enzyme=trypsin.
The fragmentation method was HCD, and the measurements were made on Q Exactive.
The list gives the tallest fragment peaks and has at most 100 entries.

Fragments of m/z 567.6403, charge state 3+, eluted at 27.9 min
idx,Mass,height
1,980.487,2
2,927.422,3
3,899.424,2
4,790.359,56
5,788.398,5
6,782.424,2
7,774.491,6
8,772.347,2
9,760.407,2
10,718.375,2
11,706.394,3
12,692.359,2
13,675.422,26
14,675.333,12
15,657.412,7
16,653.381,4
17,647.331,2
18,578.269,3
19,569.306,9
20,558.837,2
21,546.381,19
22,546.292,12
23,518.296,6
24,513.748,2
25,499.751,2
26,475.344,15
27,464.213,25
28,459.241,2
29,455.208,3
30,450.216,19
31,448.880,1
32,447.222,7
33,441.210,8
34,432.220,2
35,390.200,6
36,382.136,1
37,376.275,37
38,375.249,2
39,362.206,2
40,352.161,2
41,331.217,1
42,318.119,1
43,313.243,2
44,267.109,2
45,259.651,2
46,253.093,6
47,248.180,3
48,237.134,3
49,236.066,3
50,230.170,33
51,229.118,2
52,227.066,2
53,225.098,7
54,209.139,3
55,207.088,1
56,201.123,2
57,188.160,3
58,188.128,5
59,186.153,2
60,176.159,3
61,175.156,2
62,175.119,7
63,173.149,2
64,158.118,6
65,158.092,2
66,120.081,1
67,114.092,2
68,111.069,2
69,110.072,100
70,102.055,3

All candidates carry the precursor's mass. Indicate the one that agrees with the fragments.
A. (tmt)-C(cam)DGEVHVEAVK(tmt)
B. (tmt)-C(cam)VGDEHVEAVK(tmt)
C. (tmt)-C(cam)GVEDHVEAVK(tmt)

Answer: C

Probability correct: 0.99
Fragment matches: 102.055 = imm E, 110.072 = imm H, 201.123 = VE-CO internal, 209.139 = HV-CO internal, 225.098 = DH-CO internal, 229.118 = VE internal, 230.170 = whole tag, 237.134 = HV internal, 253.093 = DH internal, 352.161 = DHV internal, 362.206 = a1+, 376.275 = y1+, 382.136 = EDH internal, 390.200 = b1+, 447.222 = b2+, 455.208 = b6-H2O++, 464.213 = b6++, 475.344 = y2+, 513.748 = b7++, 518.296 = a3+, 546.292 = b3+, 546.381 = y3+, 569.306 = y8-H2O++, 578.269 = b8++, 657.412 = y4-H2O+, 675.333 = b4+, 675.422 = y4+, 772.347 = b5-H2O+, 774.491 = y5+, 790.359 = b5+, 899.424 = a6+, 927.422 = b6+